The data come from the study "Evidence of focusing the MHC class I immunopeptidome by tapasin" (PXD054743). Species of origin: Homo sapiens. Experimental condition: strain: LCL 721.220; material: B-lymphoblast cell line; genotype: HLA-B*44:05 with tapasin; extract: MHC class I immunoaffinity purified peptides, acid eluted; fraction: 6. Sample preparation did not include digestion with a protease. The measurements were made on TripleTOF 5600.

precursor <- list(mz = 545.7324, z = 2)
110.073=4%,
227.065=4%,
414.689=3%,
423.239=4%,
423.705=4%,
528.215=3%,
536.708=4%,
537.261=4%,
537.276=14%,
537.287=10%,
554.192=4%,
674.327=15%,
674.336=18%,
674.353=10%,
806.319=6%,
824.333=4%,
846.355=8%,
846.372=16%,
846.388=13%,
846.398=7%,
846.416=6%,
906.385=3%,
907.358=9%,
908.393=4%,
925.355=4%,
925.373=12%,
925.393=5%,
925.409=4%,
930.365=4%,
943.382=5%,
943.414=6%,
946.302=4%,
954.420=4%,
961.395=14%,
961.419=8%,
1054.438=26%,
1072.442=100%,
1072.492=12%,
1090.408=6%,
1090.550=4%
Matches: {"EDGDHNRTF": "99%"}
Modifications: none; Calculated mass: 1089.4476 Da; Intensity explained: 28%; From protein: E3 ubiquitin-protein ligase MARCHF7 (MARCHF7, Q9H992); Protein's organism: Homo sapiens; Residues the ladder does not order: G3-D4
Marked peaks: 110.073 is Imm-H, 227.065 is b2-H2O, 414.689 is y7-H2O 2+, 423.239 is y3, 537.276 is y4, 554.192 is b5, 674.336 is y5, 806.319 is b7-H2O, 824.333 is b7, 846.388 is y7, 907.358 is b8-H2O, 925.373 is b8, 943.414 is y8-H2O, 961.419 is y8